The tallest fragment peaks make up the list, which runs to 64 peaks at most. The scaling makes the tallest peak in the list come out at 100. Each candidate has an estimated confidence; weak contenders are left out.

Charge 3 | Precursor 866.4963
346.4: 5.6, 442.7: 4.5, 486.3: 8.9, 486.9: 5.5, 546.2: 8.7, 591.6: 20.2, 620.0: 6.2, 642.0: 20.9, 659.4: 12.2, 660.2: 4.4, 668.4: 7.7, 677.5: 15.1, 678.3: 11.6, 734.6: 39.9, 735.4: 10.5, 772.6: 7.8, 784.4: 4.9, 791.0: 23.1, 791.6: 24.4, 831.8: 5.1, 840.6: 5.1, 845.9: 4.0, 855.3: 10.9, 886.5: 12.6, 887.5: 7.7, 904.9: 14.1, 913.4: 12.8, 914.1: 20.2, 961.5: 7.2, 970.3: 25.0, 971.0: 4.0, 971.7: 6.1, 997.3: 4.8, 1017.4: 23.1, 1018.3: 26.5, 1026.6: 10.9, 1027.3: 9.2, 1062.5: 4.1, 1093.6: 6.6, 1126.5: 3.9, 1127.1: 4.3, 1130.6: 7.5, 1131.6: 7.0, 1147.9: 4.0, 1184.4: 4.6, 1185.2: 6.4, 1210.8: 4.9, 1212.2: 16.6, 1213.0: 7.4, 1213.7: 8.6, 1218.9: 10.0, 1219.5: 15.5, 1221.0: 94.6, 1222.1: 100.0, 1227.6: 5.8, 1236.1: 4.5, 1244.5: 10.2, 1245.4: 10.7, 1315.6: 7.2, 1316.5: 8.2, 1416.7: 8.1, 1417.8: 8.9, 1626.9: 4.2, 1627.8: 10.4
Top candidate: [TMTpro]-K[TMTpro]FSPLTANLMNLLAENGR (confidence 99%)
Monoisotopic mass: 2596.4656 Da | Precursor mass error: +0.6 ppm | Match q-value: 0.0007 | Protein: ATP synthase peripheral stalk subunit OSCP, mitochondrial (Atp5po, Q9DB20) | Measured neutral mass: 2596.467 Da | Specificity: one end was not made by the enzyme | Order taken from the database: K1-F2, P4-L5, A14-E15, N16-G17
Peak labels: 734.6 (b_8^2); 970.3 (b_12^2); 791.0 (b_9^2); 1017.4 (y_9); 642.0 (b_6^2); 591.6 (b_5^2); 1212.2 (b_17^2); 677.5 (b_7^2); 904.9 (b_11-18^2 or b_11-17^2); 913.4 (b_11^2); 886.5 (y_8); 659.4 (y_6); 1026.6 (b_13^2); 1244.5 (y_11); 1417.8 (y_13 M+1); 486.3 (b_3^2); 546.2 (y_5); 1416.7 (y_13); 772.6 (y_7); 887.5 (y_8 M+1); 1130.6 (y_10); 1315.6 (y_12); 971.7 (b_3); 1227.6 (y_11-17); 442.7 (b_2^2); 1626.9 (y_15); 1126.5 (b_15^2)

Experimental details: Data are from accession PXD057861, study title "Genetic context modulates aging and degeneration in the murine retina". Sampled organism(s): Mus musculus. Sample conditions: material: retina; mixed conditions: nine mouse strains at 4, 12 and 18 months, both sexes, plus pooled carrier channel. The peptides come from proteins digested with trypsin. Spectra from Orbitrap Eclipse, fragmentation method CID. Expect fragment mass errors of up to 0.5 m/z.